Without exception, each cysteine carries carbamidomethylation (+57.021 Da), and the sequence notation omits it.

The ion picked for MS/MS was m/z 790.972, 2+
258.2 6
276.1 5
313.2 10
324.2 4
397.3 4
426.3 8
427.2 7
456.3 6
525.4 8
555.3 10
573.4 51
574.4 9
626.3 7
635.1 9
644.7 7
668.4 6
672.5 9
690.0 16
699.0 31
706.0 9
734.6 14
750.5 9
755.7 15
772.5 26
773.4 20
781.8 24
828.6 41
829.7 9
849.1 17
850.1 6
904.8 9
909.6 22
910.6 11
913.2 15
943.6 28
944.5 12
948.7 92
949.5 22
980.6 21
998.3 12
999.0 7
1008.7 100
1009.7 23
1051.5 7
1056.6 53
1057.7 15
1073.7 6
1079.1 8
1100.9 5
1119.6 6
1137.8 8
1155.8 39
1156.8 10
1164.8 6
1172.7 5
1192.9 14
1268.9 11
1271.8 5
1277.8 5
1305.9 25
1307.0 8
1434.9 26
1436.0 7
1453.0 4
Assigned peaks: [(276.1, "y2 +EK"), (573.4, "y5 +PSI"), (672.5, "y6 +V"), (828.6, "y7 +R"), (943.6, "y8 +D"), (1056.6, "y9 +I"), (1155.8, "y10 +V"), (1268.9, "y11 +L"), (635.1, "y11^2"), (699.0, "y12^2 +Q"), (734.6, "y13^2 +A"), (313.2, "b3 +LAQ"), (426.3, "b4 +L"), (525.4, "b5 +V"), (909.6, "b8 +IDR"), (1008.7, "b9 +V"), (1192.9, "b11 +PS"), (1305.9, "b12 +I"), (1434.9, "b13 +E"), (258.2, "y2-H2O"), (555.3, "y5-H2O"), (1137.8, "y10-H2O"), (690.0, "y12-H2O^2"), (1164.8, "a11"), (1277.8, "a12"), (574.4, "y5 13C"), (829.7, "y7 13C"), (910.6, "b8 13C"), (944.5, "y8 13C"), (1009.7, "b9 13C"), (1057.7, "y9 13C"), (1156.8, "y10 13C"), (1307.0, "b12 13C"), (1436.0, "b13 13C")]
Candidate sequences:
1) LAQLVIDRVPSIEK (confidence 0.99)
Modifications: none
Molecular formula: C71H125N19O21
Theoretical neutral mass: 1579.9297 Da
Matched intensity: 63%
From protein: Glutamate-1-semialdehyde 2,1-aminomutase 1 (hemL1, A6QHK1)
Location: 97-110
Species: Staphylococcus aureus
Neutral mass: 1579.929 Da
Order taken from the database: P10-S11

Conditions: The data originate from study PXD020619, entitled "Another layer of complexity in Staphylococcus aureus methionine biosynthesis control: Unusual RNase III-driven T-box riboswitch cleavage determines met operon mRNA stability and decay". Organism(s): Staphylococcus aureus subsp. aureus str. Newman. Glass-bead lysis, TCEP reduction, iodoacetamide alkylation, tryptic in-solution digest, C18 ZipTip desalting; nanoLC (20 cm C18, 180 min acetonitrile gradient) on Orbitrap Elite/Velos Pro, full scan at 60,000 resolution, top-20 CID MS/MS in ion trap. Experimental condition: strain: Newman; material: cells; medium: chemically defined medium without methionine; treatment: methionine addition after methionine deprivation; dose: 10 mM methionine. Protein digestion was performed with trypsin. Fragment tolerance: 0.5 m/z.